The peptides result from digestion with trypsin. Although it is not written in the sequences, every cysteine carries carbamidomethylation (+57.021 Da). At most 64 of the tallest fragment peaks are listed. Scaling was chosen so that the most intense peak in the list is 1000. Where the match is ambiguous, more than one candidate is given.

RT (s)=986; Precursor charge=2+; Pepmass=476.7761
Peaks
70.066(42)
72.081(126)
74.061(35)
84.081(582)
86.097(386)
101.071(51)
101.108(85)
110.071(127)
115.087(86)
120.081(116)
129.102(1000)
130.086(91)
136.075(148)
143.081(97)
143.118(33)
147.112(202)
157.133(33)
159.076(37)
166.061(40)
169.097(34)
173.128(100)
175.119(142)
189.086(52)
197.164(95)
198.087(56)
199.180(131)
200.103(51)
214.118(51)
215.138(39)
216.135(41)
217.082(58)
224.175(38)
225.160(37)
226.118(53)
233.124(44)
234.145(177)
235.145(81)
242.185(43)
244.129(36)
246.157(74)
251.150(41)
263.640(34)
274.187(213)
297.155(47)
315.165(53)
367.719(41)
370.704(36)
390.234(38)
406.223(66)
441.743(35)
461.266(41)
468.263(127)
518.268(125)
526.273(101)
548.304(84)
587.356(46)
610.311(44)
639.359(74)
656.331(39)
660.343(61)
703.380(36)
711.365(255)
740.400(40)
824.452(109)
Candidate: KLYSAGVSK
How sure: 99%
Modifications: none; Elemental formula: C43H73N11O13; Calculated monoisotopic mass: 951.5389 Da; Share of listed intensity explained: 57%; Cleavages seen: 7 of 8; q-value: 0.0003; Observed mass: 951.538 Da; Order taken from the database: G6-V7
Labelled peaks: 72.081 -> imm(V), 84.081 -> imm(K-NH3), 86.097 -> imm(L/I), 101.108 -> a1, 129.102 -> y1-H2O, 130.086 -> y1-NH3, 136.075 -> imm(Y), 147.112 -> y1, 216.135 -> y2-H2O, 224.175 -> b2-H2O, 225.160 -> b2-NH3, 226.118 -> int(GVS-H2O), 234.145 -> y2, 242.185 -> b2, 244.129 -> int(GVS), 315.165 -> int(SAGV), 390.234 -> y4, 461.266 -> y5, 468.263 -> prec-NH3++, 548.304 -> y6, 711.365 -> y7, 824.452 -> y8